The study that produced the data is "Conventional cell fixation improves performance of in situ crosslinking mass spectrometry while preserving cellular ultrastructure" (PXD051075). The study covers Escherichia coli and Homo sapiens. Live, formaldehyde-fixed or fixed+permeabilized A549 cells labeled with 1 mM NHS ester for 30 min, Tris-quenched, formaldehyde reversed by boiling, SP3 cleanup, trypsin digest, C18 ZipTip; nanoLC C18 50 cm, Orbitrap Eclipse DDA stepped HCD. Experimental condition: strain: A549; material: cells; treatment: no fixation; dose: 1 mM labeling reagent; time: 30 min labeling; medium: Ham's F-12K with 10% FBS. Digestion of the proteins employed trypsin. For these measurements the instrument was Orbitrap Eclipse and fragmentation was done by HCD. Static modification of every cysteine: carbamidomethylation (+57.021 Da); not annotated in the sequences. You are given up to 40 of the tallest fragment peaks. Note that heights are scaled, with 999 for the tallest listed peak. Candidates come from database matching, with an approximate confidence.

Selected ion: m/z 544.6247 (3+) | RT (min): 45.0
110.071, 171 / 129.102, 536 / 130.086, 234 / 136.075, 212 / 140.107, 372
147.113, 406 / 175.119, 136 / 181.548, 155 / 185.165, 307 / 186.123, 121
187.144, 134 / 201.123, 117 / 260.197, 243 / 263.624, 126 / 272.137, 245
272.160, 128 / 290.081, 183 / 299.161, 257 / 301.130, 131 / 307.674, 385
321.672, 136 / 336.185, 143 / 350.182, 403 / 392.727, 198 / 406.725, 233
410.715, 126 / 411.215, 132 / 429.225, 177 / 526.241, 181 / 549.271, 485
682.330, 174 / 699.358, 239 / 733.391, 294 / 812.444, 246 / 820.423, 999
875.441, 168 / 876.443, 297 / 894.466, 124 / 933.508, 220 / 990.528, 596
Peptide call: KYHNVGLSK(prop)CEIK
Match probability: 90%
Mods: propionylation on K9 | Molecular formula: C72H118N20O21S | Intensity explained: 73% | Bond coverage: 9 of 12 | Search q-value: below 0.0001 | Organism: Homo sapiens
Labelled peaks: {"imm(H)": 110.071, "y_1-H2O": 129.102, "y_1-NH3": 130.086, "imm(Y)": 136.075, "y_1": 147.113, "internal LS": 201.123, "y_2": 260.197, "b_4-NH3^2": 263.624, "b_4^2": 272.137, "internal SK(prop)": 272.160, "internal CE": 290.081, "internal YH": 301.130, "b_5^2": 321.672, "b_6^2": 350.182, "b_7^2": 406.725, "y_6^2": 410.715, "b_3-H2O": 411.215, "b_3": 429.225, "b_4-NH3": 526.241, "y_4": 549.271, "b_6-NH3": 682.330, "b_6": 699.358, "y_5": 733.391, "b_7": 812.444, "y_6": 820.423, "y_7": 933.508, "y_8": 990.528}